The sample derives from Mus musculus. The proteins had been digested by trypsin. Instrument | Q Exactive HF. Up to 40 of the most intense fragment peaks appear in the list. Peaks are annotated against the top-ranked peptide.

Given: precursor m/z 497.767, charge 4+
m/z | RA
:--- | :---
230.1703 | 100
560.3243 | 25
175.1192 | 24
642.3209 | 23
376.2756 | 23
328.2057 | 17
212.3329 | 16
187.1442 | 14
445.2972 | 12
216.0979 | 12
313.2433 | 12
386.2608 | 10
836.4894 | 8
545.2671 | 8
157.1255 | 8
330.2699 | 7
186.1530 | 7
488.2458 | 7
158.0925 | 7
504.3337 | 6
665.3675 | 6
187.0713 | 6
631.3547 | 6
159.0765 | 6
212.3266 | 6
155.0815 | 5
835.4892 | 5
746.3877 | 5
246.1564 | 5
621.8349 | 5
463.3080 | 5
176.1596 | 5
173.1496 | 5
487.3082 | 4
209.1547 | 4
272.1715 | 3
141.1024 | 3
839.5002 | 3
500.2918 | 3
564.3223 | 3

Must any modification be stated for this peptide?
Affirmative: a TMT 6/10/11-plex tag on K2 and a TMT 6/10/11-plex tag on K8.

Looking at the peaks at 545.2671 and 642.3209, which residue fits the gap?
The residue mass of proline (P) is 97.0528, which matches the gap of 97.0538.

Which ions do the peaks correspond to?
175.1192: y1 +R
488.2458: y4 +PSE
545.2671: y5 +G
642.3209: y6 +P
500.2918: y7++ +K[+229.1629]
564.3223: y8++ +Q
621.8349: y9++ +D
445.2972: b2 +SK[+229.1629]
560.3243: b3 +D
631.3547: b4 +A
746.3877: b5 +D
158.0925: y1-NH3
230.1703: intact tag

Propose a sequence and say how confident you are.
{"SK[+229.1629]DADDQK[+229.1629]PGPSER": 0.99}

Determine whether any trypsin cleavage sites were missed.
Missed cleavages: 1; C-terminal to K2.

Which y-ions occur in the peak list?
y1, y4, y5, y6, y7, y8 and y9.

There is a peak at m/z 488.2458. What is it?
That peak, m/z 488.2458, is y4: the last 4 residues (PSER), charge 1+.

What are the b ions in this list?
b2, b3, b4 and b5.